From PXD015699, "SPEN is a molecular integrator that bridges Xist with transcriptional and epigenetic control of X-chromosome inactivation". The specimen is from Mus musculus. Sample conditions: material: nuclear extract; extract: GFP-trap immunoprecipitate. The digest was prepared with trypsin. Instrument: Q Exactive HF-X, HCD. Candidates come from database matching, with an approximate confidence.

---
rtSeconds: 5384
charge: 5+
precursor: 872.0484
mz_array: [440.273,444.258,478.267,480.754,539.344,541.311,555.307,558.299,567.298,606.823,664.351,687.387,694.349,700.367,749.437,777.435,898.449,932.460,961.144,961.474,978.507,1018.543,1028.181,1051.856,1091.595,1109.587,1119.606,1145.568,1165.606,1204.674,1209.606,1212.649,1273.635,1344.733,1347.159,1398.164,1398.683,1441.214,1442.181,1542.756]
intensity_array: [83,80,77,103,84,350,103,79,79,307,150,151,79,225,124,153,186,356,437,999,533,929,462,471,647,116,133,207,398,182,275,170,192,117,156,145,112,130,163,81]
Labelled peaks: 440.273 = y3 +HRK; 539.344 = y4 +V; 1109.587 = y10; 555.307 = y10^2; 694.349 = y12^2 +YD; 1145.568 = y19^2; 1209.606 = y20^2 +Q; 1273.635 = y21^2 +Q; 1347.159 = y22^2 +F; 898.449 = y22^3; 1441.214 = y24^2 +ST; 961.144 = y24^3; 478.267 = b4; 664.351 = b5 +W; 777.435 = b6 +I; 978.507 = b9 +GGS; 1091.595 = b10 +I; 1204.674 = b11 +L; 961.474 = b9-NH3; 480.754 = b9-H2O^2; 1344.733 = b13-H2O; 749.437 = a6
Best hit: KYSVWIGGSILASLSTFQQMWISKQEYDESGPSIVHRK (prob. 0.90)
Chemical formula: C198H303N51O58S
Theoretical neutral mass: 4355.2049 Da
Precursor mass error: +0.2 ppm
Matched intensity: 52%
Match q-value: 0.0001
Order not fixed by the main ion series: K1-V4, G7-S9, A12-L14, S15-T16, M20-E26, Y27-D28, E29-I34, H36-K38